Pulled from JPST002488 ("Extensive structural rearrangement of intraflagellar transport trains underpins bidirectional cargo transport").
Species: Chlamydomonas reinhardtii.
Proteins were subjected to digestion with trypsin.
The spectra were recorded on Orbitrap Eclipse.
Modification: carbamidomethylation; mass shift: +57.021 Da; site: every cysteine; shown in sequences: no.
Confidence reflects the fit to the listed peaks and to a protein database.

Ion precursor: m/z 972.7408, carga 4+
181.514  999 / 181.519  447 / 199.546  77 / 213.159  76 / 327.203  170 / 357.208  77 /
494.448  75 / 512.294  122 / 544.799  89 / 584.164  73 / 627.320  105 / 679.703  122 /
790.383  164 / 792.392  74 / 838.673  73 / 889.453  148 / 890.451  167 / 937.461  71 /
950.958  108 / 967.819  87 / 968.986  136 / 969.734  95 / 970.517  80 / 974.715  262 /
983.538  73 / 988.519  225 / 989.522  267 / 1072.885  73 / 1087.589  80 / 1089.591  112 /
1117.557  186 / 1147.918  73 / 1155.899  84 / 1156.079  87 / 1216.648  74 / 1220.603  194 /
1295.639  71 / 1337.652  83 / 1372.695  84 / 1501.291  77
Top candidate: VINVDPTAKPGDNSTRTELETAEYAQVVVYDHVTR
Confidence: possible, 60%
Also possible: anything else - possible, 40%
Precursor neutral mass: 3886.934 Da
Annotated peaks:
* 512.294 = y4
* 627.320 = y5 +D
* 790.383 = y6 +Y
* 889.453 = y7 +V
* 988.519 = y8 +V
* 1087.589 = y9 +V
* 213.159 = b2 +VI
* 327.203 = b3 +N
* 970.517 = y8-H2O
* 890.451 = y7 iso1
* 989.522 = y8 iso1